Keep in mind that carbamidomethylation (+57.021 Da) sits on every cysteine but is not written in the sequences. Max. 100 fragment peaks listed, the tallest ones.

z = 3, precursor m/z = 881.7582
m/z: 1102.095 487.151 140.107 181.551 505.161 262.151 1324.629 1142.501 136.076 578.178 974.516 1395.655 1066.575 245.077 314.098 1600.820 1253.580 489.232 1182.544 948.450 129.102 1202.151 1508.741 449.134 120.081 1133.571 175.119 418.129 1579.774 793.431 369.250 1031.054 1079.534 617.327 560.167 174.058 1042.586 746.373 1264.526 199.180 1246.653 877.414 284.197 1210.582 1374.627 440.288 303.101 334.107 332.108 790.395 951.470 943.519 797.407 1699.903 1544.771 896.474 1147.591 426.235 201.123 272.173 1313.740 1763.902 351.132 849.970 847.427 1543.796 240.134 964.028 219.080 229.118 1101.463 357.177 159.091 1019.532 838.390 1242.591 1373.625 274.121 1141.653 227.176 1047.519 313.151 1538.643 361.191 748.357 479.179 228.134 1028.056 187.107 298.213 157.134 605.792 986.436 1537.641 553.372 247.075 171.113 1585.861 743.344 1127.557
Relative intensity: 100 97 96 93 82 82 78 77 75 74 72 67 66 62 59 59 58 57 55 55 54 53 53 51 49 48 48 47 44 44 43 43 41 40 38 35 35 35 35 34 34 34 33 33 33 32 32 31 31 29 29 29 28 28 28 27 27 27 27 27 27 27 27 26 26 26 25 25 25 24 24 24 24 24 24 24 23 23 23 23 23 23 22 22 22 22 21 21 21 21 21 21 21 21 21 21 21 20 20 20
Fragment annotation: 489.232 y_5 | 948.450 y_9 | 1079.534 b_9 | 617.327 y_6 | 746.373 y_7 | 877.414 y_8 | 1210.582 b_10 | 951.470 b_8 | 838.390 b_7 | 1047.519 y_10 | 187.107 a_2 | 605.792 b_10++
Leading candidate: DVMQNHLLQMLCLVAMEKPASTN (high, 90%)
Modified residues: only the fixed ones; Formula: C111H187N31O35S4; Calculated mass: 2642.2689 Da; Share of listed intensity explained: 11%; Bond coverage: 10 of 22; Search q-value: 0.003; Observed mass: 2642.253 Da; Peptide ends: one end was not made by the enzyme; Residues whose order the peaks leave open: D1-L7, L11-L13, P19-N23

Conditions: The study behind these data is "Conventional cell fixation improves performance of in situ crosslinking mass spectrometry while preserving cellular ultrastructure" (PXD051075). The study's record names Escherichia coli and Homo sapiens. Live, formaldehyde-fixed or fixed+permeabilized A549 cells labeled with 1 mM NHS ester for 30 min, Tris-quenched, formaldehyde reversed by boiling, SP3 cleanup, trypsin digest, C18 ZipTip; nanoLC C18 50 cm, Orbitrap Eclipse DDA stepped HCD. Sample conditions: strain: A549; material: cells; treatment: no fixation; dose: 1 mM labeling reagent; time: 30 min labeling; medium: Ham's F-12K with 10% FBS. The proteins had been digested by trypsin. MS instrument: Orbitrap Eclipse | fragmentation: HCD.